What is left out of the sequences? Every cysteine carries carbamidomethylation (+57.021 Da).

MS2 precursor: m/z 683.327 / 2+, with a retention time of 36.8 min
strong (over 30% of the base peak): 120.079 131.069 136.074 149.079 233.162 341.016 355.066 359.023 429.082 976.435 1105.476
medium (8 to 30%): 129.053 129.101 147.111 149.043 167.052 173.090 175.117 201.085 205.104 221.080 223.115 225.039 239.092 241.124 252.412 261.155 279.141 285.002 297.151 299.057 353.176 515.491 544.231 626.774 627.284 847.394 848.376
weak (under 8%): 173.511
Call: LFEEGGDWERK
Assignment confidence: almost certain
Also possible: n/a
Modifications: none
Share of listed intensity explained: 27%
Cleavages seen: 5 of 10
Protein match: 26S proteasome non-ATPase regulatory subunit 6 homolog (RPN7, Q93Y35)
Position in protein: 165-175
Protein's organism: Arabidopsis thaliana
Identified fragments:
* 147.111 = y1
* 847.394 = y7
* 976.435 = y8
* 1105.476 = y9
* 626.774 = y10^2+
* 261.155 = b2
* 129.101 = y1-18
* 544.231 = y9-18^2+
* 233.162 = a2
* 120.079 = F immonium

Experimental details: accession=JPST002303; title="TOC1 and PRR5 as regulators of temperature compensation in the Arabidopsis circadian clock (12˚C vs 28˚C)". This sample is of Arabidopsis thaliana origin. The digest was prepared with trypsin. The peptide ions were fragmented by HCD; the mass spectrometer was Orbitrap Exploris 480.